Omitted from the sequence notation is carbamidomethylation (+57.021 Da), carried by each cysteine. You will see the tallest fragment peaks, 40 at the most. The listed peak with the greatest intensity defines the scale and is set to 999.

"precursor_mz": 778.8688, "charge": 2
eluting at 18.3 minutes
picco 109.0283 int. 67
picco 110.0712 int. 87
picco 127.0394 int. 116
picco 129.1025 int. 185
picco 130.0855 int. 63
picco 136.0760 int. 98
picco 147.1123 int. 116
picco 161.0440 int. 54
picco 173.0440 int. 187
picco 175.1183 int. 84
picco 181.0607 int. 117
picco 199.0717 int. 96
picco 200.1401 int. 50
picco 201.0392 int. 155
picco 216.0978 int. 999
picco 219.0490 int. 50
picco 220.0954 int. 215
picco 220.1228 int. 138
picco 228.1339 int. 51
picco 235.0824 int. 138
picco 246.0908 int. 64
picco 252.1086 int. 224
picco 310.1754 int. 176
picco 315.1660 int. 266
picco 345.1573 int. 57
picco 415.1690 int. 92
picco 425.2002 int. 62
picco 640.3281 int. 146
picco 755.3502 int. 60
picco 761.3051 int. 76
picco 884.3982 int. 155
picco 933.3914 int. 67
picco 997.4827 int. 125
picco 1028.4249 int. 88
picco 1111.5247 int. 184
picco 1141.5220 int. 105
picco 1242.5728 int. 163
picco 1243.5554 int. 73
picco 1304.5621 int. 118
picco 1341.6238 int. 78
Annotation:
216.10,b2
315.17,b3
129.10,y1-H2O
1111.52,y9
310.18,y2
1242.57,y10
884.40,y7
640.33,y5
997.48,y8
147.11,y1
136.08,imm(Y)
199.07,b2-NH3
1341.62,y11
246.09,internal-MN
130.09,y1-NH3
425.20,y3
755.35,y6
345.16,internal-VMN
228.13,internal-QV
200.14,internal-QV-CO
Interpretation: SQVMNIEDSKDYK
How sure: almost certain
PTMs: none
Elemental formula: C65H105N17O25S
Explained intensity: 59%
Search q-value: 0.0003
Protein match: T-complex protein 1 subunit alpha (PF3D7_1132200, Q8II43)
Residues: 472-484
Organism: Plasmodium falciparum
Neutral mass: 1555.723 Da
Residues whose order the peaks leave open: S1-Q2, S9-K10

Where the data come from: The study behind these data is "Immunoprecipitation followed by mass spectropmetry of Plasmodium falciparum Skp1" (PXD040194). The sample is from Plasmodium falciparum 3D7. The proteins had been digested by trypsin. Instrument: Q Exactive HF, HCD.